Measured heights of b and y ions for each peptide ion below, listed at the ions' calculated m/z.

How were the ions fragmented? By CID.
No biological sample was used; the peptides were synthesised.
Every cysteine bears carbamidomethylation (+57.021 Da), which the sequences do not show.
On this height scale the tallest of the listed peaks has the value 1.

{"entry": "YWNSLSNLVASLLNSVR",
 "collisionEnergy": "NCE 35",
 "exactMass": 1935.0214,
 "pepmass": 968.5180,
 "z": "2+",
 "moz": [274.187,350.150,361.219,430.253,464.193,475.262,536.330,551.225,588.346,593.351,664.309,693.409,701.430,736.925,751.341,788.462,793.947,859.500,865.384,958.568,978.468,1071.652,1077.536,1148.573,1185.695,1235.605,1272.727,1348.690,1385.811,1461.774,1472.843,1575.817,1586.886,1662.849,1761.917,1772.965],
 "intensity": [0.01,0.09,0.07,0.01,0.01,0.23,0.01,0.06,0.42,0.08,0.06,0.09,0.11,0.13,0.05,0.45,0.06,1.00,0.07,0.45,0.03,0.11,0.18,0.08,0.24,0.04,0.40,0.04,0.09,0.07,0.04,0.04,0.01,0.01,0.04,0.01],
 "assignment": ["y2","b2","y3","y8++","b3","y4","y10++","b4","y5","y11++","b5","y13++","y6","y14++","b6","y7","y15++","y8","b7","y9","b8","y10","b9","b10","y11","b11","y12","b12","y13","b13","y14","b14","y15","b15","b16","y16"]}

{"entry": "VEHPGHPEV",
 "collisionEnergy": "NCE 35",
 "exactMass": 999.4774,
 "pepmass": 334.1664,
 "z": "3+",
 "moz": [118.086,183.592,229.118,241.124,247.129,260.629,318.161,329.159,344.182,366.177,377.685,386.690,442.206,451.212,463.230,481.241,520.251,538.262,635.315,657.310],
 "intensity": [0.08,0.03,0.05,0.01,0.01,0.01,0.30,0.19,0.19,0.11,0.01,0.03,1.00,0.29,0.01,0.01,0.01,0.01,0.03,0.02],
 "assignment": ["y1","b3++","b2","y4++","y2","b5++","y6++","b6++","y3","b3","b7++","y7++","b8++","y8++","b4","y4","b5","y5","y6","b6"]}

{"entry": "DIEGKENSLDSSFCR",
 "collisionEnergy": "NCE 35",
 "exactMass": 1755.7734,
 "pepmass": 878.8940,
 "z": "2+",
 "moz": [335.150,358.161,393.685,415.182,437.201,482.218,486.216,493.743,543.238,543.277,551.257,569.250,594.773,607.759,638.289,656.282,672.320,700.317,711.823,764.838,771.309,786.363,791.838,821.380,884.393,971.425,986.479,1085.468,1101.506,1188.538,1214.511,1275.570,1342.606,1399.627,1422.638,1528.670,1582.669],
 "intensity": [0.03,0.03,0.01,0.04,0.01,0.07,0.01,0.01,0.04,0.04,0.01,0.11,0.01,0.01,0.02,1.00,0.29,0.69,0.01,0.31,0.34,0.07,0.01,0.56,0.07,0.31,0.07,0.51,0.42,0.02,0.62,0.02,0.03,0.11,0.02,0.03,0.02],
 "assignment": ["y2","b3","b7++","b4","b8++","y3","y8++","b9++","y9++","b5","b10++","y4","b11++","y10++","b12++","y5","b6","y12++","b13++","y13++","y6","b7","b14++","y14++","y7","y8","b9","y9","b10","b11","y10","b12","y11","y12","b13","y13","b14"]}

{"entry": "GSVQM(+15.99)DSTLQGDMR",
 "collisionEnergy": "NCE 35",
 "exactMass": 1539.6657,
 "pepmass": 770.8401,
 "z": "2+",
 "moz": [244.129,306.159,372.188,421.186,454.219,478.208,519.223,585.250,606.266,634.250,649.279,698.813,719.350,721.282,742.329,820.398,822.330,907.430,935.414,1022.457,1063.472,1120.494,1169.493,1235.521,1297.551,1366.561,1396.620],
 "intensity": [0.04,0.56,0.10,0.08,0.06,0.86,0.21,0.05,1.00,0.18,0.58,0.48,0.49,0.21,0.08,0.36,0.09,0.42,0.35,0.52,0.61,0.05,0.43,0.28,0.10,0.13,0.02],
 "assignment": ["b3","y2","b4","y3","y8++","y4","b5","y10++","y5","b6","y11++","y12++","y6","b7","y13++","y7","b8","y8","b9","y9","b10","b11","y10","b12","y11","b13","y12"]}

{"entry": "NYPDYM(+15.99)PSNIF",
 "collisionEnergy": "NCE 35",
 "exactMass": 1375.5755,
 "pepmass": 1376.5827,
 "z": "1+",
 "moz": [393.213,480.245,490.193,577.298,653.257,724.333,800.292,887.397,897.345,984.377,1002.424,1099.476,1211.504,1262.540],
 "intensity": [0.01,0.01,0.01,0.22,0.01,0.09,0.21,0.05,0.01,0.03,0.01,1.00,0.42,0.12],
 "assignment": ["y3","y4","b4","y5","b5","y6","b6","y7","b7","b8","y8","y9","b10","y10"]}

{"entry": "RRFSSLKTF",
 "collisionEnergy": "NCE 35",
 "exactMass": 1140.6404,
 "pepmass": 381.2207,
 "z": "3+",
 "moz": [157.108,166.086,198.118,230.643,254.660,267.134,274.159,298.176,313.210,341.692,374.217,395.229,415.226,438.264,460.278,488.788,493.277,508.313,547.310,595.345,634.342,682.377,747.426,829.445],
 "intensity": [0.01,0.30,0.01,0.01,0.01,0.14,0.01,0.01,0.01,0.03,0.02,0.01,0.01,1.00,0.01,0.21,0.01,0.01,0.01,0.01,0.01,0.01,0.01,0.01],
 "assignment": ["b2++","y1","y3++","b3++","y4++","y2","b4++","y5++","b2","y6++","b6++","y3","y7++","b7++","b3","b8++","y8++","y4","b4","y5","b5","y6","b6","y7"]}

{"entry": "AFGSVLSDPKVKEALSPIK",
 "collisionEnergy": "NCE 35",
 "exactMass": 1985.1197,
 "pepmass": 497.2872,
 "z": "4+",
 "moz": [147.113,219.113,260.197,276.134,279.186,295.852,357.250,363.166,379.226,403.924,442.266,443.274,444.282,453.582,462.235,471.277,477.261,508.971,541.994,543.966,551.301,556.856,557.366,571.005,575.319,576.317,590.012,605.382,614.012,615.348,628.403,639.035,662.895,679.869,706.411,715.388,757.445,762.953,771.930,777.378,812.488,815.446,856.004,884.514,885.540,984.609,1002.525,1101.594,1209.757],
 "intensity": [0.01,0.04,0.01,0.01,0.01,0.01,0.01,0.01,0.01,0.08,0.01,0.01,0.01,0.01,0.01,0.01,0.01,0.03,0.03,0.01,0.01,0.01,0.01,0.03,0.01,0.01,1.00,0.02,0.01,0.01,0.01,0.07,0.01,0.01,0.02,0.01,0.01,0.02,0.01,0.01,0.01,0.01,0.01,0.01,0.01,0.01,0.01,0.01,0.01],
 "assignment": ["y1","b2","y2","b3","y5++","y8+++","y3","b4","y7++","y11+++","y12+++","y8++","y4","b13+++","b5","y13+++","b14+++","y14+++","y15+++","b16+++","b11++","y10++","y5","y16+++","b6","b17+++","y17+++","y11++","b18+++","b12++","y6","y18+++","y12++","b13++","y13++","b14++","y7","y14++","b15++","b8","y15++","b16++","y16++","y17++","y8","y9","b10","b11","y11"]}

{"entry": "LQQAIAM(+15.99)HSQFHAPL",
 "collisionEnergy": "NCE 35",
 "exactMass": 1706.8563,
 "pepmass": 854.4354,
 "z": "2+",
 "moz": [242.150,300.192,370.208,437.251,441.246,498.750,542.256,554.330,562.779,577.774,584.319,625.367,634.316,636.314,669.835,704.843,712.378,733.864,740.362,772.402,788.888,797.893,799.410,909.461,936.469,996.493,1083.504,1124.552,1154.541,1267.625,1271.620,1338.662,1408.679,1466.721,1479.716],
 "intensity": [0.01,0.01,0.01,0.02,0.02,0.01,0.01,0.02,0.01,0.01,0.02,0.01,0.01,0.02,0.01,0.32,0.02,0.04,1.00,0.03,0.05,0.03,0.04,0.04,0.05,0.03,0.04,0.05,0.10,0.04,0.06,0.02,0.05,0.01,0.09],
 "assignment": ["b2","y3","b3","y4","b4","b9++","y9++","b5","b10++","y10++","y5","b6","y11++","b11++","y12++","b12++","y6","y13++","b13++","b7","b14++","y14++","y7","b8","y8","b9","y9","b10","y10","y11","b11","y12","b12","y13","b13"]}

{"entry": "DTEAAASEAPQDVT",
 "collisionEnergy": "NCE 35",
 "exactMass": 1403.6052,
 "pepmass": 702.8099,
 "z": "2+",
 "moz": [217.082,219.134,334.161,346.124,417.162,462.219,488.199,559.236,559.272,630.309,646.268,759.352,775.310,846.348,846.384,917.421,943.400,988.458,1059.495,1071.459,1186.486,1188.538,1285.554,1289.586],
 "intensity": [0.01,0.01,0.01,0.01,0.03,0.01,0.10,0.77,0.77,0.32,0.07,0.06,0.30,1.00,1.00,0.15,0.01,0.05,0.01,0.02,0.07,0.01,0.02,0.01],
 "assignment": ["b2","y2","y3","b3","b4","y4","b5","b6","y5","y6","b7","y7","b8","b9","y8","y9","b10","y10","y11","b11","b12","y12","b13","y13"]}